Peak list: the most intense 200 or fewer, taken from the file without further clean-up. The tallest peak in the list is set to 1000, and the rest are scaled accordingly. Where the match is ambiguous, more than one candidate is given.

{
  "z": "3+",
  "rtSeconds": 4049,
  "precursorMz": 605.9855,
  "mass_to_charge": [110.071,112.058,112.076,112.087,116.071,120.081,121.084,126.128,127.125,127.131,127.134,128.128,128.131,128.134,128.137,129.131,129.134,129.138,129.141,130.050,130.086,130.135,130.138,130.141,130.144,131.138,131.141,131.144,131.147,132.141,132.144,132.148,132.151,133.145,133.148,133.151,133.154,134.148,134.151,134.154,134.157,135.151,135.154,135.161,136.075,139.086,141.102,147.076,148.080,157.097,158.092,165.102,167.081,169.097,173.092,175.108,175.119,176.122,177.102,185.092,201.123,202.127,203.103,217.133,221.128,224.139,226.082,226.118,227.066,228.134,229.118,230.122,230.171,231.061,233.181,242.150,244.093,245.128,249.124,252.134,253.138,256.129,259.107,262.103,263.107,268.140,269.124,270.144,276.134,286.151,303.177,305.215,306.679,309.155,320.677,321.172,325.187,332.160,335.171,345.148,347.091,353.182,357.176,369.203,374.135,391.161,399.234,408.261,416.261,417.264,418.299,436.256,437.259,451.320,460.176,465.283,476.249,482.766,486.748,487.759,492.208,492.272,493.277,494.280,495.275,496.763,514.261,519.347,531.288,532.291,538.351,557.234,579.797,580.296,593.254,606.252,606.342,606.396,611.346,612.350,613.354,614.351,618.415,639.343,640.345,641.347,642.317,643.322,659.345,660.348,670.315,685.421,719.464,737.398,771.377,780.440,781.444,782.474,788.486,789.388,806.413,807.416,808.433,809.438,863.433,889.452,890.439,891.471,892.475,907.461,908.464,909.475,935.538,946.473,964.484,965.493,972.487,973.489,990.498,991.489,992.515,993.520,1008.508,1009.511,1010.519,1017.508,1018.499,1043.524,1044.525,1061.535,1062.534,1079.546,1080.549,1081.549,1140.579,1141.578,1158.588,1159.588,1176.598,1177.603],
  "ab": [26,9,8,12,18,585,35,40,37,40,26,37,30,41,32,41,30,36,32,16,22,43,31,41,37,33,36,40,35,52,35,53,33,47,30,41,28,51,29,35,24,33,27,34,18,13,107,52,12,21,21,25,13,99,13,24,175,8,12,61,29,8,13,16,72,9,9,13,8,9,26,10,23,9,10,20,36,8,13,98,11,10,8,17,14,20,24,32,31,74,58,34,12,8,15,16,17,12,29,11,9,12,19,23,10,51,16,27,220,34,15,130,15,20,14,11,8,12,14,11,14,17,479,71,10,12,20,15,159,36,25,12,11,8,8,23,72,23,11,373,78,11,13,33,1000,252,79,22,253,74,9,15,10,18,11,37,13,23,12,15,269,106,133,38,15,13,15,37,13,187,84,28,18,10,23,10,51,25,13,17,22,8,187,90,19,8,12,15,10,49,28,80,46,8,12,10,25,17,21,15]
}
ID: [TMTpro]-MGFPATTFQDIQR
Match confidence: very strong, 99%
Other candidates: none found
Calculated monoisotopic mass: 1814.9310 Da
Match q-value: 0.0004
Source protein: Conserved oligomeric Golgi complex subunit 4 (COG4, Q9H9E3)
Observed mass: 1814.935 Da
Matched peaks: 175.12 (y1) | 303.18 (y2) | 416.26 (y3) | 531.29 (y4) | 659.35 (y5) | 806.41 (y6) | 907.46 (y7) | 1008.51 (y8) | 1079.55 (y9) | 1176.60 (y10) | 436.26 (b1) | 493.28 (b2) | 640.35 (b3) | 737.40 (b4) | 808.43 (b5) | 158.09 (y1-NH3) | 286.15 (y2-NH3) | 399.23 (y3-NH3) | 514.26 (y4-NH3) | 642.32 (y5-NH3) | 321.17 (y5-H2O²⁺) | 789.39 (y6-NH3) | 889.45 (y7-H2O) | 890.44 (y7-NH3) | 990.50 (y8-H2O) | 991.49 (y8-NH3) | 1061.54 (y9-H2O) | 1158.59 (y10-H2O) | 579.80 (y10-H2O²⁺) | 891.47 (b6-H2O) | 992.52 (b7-H2O) | 408.26 (a1) | 465.28 (a2) | 612.35 (a3) | 780.44 (a5) | 141.10 (int. PA-CO) | 169.10 (int. PA) | 173.09 (int. AT) | 175.11 (int. TT-CO) | 185.09 (int. TT-H2O) | 201.12 (int. DI-CO) | 203.10 (int. TT) | 217.13 (int. FP-CO) | 221.13 (int. TF-CO) | 229.12 (int. DI) | 242.15 (int. IQ) | 244.09 (int. QD) | 245.13 (int. FP) | 249.12 (int. TF) | 252.13 (int. PAT-H2O) | 270.14 (int. PAT) | 276.13 (int. FQ) | 357.18 (int. QDI) | 391.16 (int. FQD) | 492.21 (int. TFQD) | 112.09 (Imm-R-NH3) | 120.08 (Imm-F) | 305.22 (cleaved tag) | 126.13 (tag reporter) | 127.13 (tag reporter) | 127.13 (tag reporter) | 127.13 (tag reporter) | 128.13 (tag reporter) | 128.13 (tag reporter) | 128.13 (tag reporter) | 128.14 (tag reporter) | 129.13 (tag reporter) | 129.13 (tag reporter) | 129.14 (tag reporter) | 129.14 (tag reporter) | 130.14 (tag reporter) | 130.14 (tag reporter) | 130.14 (tag reporter) | 130.14 (tag reporter) | 131.14 (tag reporter) | 131.14 (tag reporter) | 131.14 (tag reporter) | 131.15 (tag reporter) | 132.14 (tag reporter) | 132.14 (tag reporter) | 132.15 (tag reporter) | 132.15 (tag reporter) | 133.15 (tag reporter) | 133.15 (tag reporter) | 133.15 (tag reporter) | 133.15 (tag reporter) | 134.15 (tag reporter) | 134.15 (tag reporter) | 134.15 (tag reporter) | 134.16 (tag reporter) | 135.15 (tag reporter) | 135.15 (tag reporter) | 135.16 (tag reporter) | 121.08 (Imm-F M+1) | 176.12 (y1 M+1) | 202.13 (int. DI-CO M+1) | 230.12 (int. DI M+1) | 253.14 (int. PAT-H2O M+1) | 417.26 (y3 M+1) | 437.26 (b1 M+1) | 494.28 (b2 M+1) | 532.29 (y4 M+1) | 580.30 (y10-H2O²⁺ M+1) | 613.35 (a3 M+1) | 641.35 (b3 M+1) | 643.32 (y5-NH3 M+1) | 660.35 (y5 M+1) | 781.44 (a5 M+1) | 807.42 (y6 M+1) | 809.44 (b5 M+1) | 892.48 (b6-H2O M+1) | 908.46 (y7 M+1) | 909.48 (y7 M+2) | 993.52 (b7-H2O M+1) | 1009.51 (y8 M+1) | 1010.52 (y8 M+2) | 1062.53 (y9-H2O M+1) | 1080.55 (y9 M+1) | 1081.55 (y9 M+2) | 1159.59 (y10-H2O M+1) | 1177.60 (y10 M+1)
Another precursor seems to contribute: [TMTpro]-ITVTSEVPFSK[TMTpro]/3 at m/z 606.03, with 451.32 (y1) | 519.35 (b2) | 538.35 (y2) | 618.42 (b3) | 685.42 (y3) | 719.46 (b4) | 782.47 (y4) | 935.54 (b6)

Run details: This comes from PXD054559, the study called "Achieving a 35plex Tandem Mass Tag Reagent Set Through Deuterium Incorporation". Sample source (organism): Homo sapiens. Conditions of this sample: material: cells. The peptides result from digestion with trypsin. Peptide fragmentation: HCD.